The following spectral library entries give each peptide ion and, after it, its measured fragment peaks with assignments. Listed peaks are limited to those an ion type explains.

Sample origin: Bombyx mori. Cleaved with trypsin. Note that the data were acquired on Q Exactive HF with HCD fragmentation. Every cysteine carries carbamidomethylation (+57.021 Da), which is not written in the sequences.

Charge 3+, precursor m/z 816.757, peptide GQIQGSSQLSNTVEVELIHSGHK
186.088 [100] b2
1011.519 [47] y19^2+
169.061 [34] b2-17
1075.552 [27] y20^2+
299.172 [23] b3
1132.598 [22] y21^2+ M+1
1148.610 [21] y10
243.135 [21] internal EL
129.103 [20] y1-18
565.286 [19] y5
755.063 [18] y21^3+
242.151 [17] internal QI
1067.040 [15] y20-17^2+
215.140 [15] internal EL-28
811.086 [14] precursor-17^3+
920.499 [13] y8
1549.802 [12] y14
1019.568 [12] y9
1132.091 [11] y21^2+
147.113 [11] y1
983.009 [10] y18^2+
428.226 [10] y4
1247.685 [10] y11
678.370 [9] y6
775.409 [9] y14^2+
791.458 [8] y7
216.099 [8] internal SQ
427.231 [7] b4
717.371 [7] y20^3+
831.947 [7] y15^2+
902.495 [7] y8-18
1348.732 [7] y12
1066.544 [6] y20-18^2+
130.087 [6] y1-17
201.124 [6] internal LS
P(correct): 99%